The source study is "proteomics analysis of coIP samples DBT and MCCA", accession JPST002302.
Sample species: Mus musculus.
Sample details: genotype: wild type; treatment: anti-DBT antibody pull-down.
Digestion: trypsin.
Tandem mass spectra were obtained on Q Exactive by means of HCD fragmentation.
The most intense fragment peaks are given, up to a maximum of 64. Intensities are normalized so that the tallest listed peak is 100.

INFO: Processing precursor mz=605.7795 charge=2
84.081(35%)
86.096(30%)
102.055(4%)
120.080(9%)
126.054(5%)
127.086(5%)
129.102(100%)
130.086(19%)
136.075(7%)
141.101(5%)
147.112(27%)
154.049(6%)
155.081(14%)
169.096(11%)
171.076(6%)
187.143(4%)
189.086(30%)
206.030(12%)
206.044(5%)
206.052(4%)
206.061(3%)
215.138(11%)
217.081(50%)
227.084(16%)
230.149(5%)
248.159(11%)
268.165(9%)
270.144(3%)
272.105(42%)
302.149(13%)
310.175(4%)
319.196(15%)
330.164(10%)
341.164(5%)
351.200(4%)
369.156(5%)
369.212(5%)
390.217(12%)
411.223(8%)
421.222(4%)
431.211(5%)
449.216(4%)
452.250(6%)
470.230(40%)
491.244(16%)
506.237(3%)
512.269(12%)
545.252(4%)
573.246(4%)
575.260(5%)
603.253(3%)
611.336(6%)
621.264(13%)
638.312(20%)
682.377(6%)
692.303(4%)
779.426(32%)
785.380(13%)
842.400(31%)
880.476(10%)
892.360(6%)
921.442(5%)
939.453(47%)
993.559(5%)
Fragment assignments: imm K-NH3 at 84.08, imm F at 120.08, y1-H2O+ at 129.10, y1-NH3+ at 130.09, y1+ at 147.11, y2-H2O+ at 230.15, y2+ at 248.16, b2+ at 272.11, internal PGF at 302.15, y3+ at 319.20, a3+ at 341.16, b3+ at 369.16, internal PGFF at 449.22, y9++ at 470.23, y5+ at 491.24, internal PGFFG at 506.24, a5+ at 545.25, b5+ at 573.25, internal PGFFGD at 621.26, y6+ at 638.31, y7+ at 785.38, y8+ at 842.40, b8+ at 892.36, y9-H2O+ at 921.44, y9+ at 939.45
Proposed sequence: C[Pyro-carbamidomethyl]KPGFFGDATK 75%; else none of these 25%
Measured neutral mass: 1209.544 Da